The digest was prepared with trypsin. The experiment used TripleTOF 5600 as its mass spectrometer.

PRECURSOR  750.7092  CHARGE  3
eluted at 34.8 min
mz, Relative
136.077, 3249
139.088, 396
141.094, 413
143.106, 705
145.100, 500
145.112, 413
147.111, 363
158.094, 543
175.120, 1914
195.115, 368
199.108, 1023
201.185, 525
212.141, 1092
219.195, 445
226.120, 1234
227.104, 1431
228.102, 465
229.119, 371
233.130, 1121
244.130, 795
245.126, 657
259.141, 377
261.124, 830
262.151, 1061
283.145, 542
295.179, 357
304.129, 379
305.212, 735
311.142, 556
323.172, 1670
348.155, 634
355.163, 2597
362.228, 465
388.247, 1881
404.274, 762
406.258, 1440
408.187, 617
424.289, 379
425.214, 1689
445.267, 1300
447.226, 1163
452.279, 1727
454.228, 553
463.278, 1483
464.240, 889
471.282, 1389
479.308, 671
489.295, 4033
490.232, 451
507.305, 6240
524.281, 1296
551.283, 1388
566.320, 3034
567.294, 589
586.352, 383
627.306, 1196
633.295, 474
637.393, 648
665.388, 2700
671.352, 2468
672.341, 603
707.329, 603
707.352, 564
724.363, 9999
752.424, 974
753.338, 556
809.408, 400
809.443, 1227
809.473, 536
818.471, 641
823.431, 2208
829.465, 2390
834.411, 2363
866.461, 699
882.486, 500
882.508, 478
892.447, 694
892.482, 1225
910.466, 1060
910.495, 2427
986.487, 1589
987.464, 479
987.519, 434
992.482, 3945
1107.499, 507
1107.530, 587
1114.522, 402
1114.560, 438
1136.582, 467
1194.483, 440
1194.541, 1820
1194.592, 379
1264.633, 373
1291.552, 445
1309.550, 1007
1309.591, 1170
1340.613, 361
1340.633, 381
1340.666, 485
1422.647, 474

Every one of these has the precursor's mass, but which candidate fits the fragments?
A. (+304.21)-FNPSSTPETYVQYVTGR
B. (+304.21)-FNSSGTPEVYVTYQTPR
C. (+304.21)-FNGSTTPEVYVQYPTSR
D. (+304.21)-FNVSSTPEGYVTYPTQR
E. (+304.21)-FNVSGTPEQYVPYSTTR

The answer is E, (+304.21)-FNVSGTPEQYVPYSTTR.

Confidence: high, 99%
Matched peaks: 175.120 y1+ | 464.240 y4+ | 627.306 y5+ | 724.363 y6+ | 823.431 y7+ | 986.487 y8+ | 1114.560 y9+ | 1340.633 y11+ | 452.279 b1+ | 566.320 b2+ | 665.388 b3+ | 752.424 b4+ | 809.443 b5+ | 910.495 b6+ | 1136.582 b8+ | 1264.633 b9+ | 158.094 y1-NH3+ | 259.141 y2-NH3+ | 447.226 y4-NH3+ | 707.329 y6-NH3+ | 834.411 y15-NH3++ | 892.482 b6-H2O+ | 424.289 a1+ | 637.393 a3+ | 348.155 PYS internal | 136.077 Y immonium | 305.212 intact tag